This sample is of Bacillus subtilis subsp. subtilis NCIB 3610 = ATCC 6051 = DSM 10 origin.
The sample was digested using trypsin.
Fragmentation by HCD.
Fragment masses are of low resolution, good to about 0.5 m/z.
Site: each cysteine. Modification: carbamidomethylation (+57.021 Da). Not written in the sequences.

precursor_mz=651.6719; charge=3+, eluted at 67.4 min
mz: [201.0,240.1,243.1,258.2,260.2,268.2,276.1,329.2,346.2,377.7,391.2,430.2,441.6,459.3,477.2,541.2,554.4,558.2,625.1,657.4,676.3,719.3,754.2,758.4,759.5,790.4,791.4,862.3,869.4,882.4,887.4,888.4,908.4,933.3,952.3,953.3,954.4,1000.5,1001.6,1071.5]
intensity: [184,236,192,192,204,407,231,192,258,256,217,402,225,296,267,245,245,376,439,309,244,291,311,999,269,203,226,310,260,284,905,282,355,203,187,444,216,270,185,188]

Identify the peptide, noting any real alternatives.
1. FQDYAEQALETVQGLLK 99%

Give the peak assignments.
243.1: y2-NH3, 260.2: y2, 276.1: b2, 329.2: y6++, 377.7: b6++, 391.2: b3, 430.2: y4, 441.6: b7++, 477.2: b8++, 541.2: y5-NH3, 558.2: y5, 625.1: b5, 657.4: y6, 754.2: b6, 758.4: y7, 759.5: y7 isotope, 882.4: b7, 887.4: y8, 888.4: y8 isotope, 953.3: b8, 954.4: b8 isotope, 1000.5: y9, 1001.6: y9 isotope, 1071.5: y10

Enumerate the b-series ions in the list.
b2, b3, b5, b6, b7 and b8.

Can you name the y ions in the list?
y2, y4, y5, y6, y7, y8, y9 and y10.

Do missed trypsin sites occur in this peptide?
Count: 0.

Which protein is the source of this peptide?
Polyketide synthase PksN (pksN, O31782), residues 3563 to 3579.